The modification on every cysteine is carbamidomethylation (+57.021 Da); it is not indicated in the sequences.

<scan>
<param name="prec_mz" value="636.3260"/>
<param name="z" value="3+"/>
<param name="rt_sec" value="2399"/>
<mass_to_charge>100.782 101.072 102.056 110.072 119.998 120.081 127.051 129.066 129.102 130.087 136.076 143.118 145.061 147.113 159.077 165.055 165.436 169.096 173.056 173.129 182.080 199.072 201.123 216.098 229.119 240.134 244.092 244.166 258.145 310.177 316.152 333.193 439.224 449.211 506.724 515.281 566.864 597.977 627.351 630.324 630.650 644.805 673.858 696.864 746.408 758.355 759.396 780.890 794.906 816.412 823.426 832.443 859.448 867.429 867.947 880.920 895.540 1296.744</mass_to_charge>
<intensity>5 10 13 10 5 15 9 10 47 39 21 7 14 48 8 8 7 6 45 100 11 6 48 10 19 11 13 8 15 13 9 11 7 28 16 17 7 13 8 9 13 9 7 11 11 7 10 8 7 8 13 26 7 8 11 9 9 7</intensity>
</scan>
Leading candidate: DGAGDVAFIKPLAVPAAEK plus a potassium ion in place of a proton (+37.956 Da), site not determined - uncertain, 40%
Measured neutral mass: 1905.956 Da
Ions assigned:
102.056 → immonium E
120.081 → immonium F
129.102 → y1-H2O
130.087 → y1-NH3
145.061 → a2
147.113 → y1
173.056 → b2
216.098 → a3
240.134 → PAA internal
244.092 → b3
258.145 → y5++
506.724 → b10++
515.281 → y5
630.324 → precursor-H2O+++
630.650 → precursor-NH3+++
780.890 → b16++
816.412 → b17++
823.426 → y16-H2O++
832.443 → y16++
859.448 → y17-NH3++
867.947 → y17++
880.920 → b18++
895.540 → y9

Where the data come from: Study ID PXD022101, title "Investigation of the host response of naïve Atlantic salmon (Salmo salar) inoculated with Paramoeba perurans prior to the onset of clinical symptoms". Taxonomy: Salmo salar. Cleaved with trypsin. Instrument: Q Exactive; fragmentation: HCD.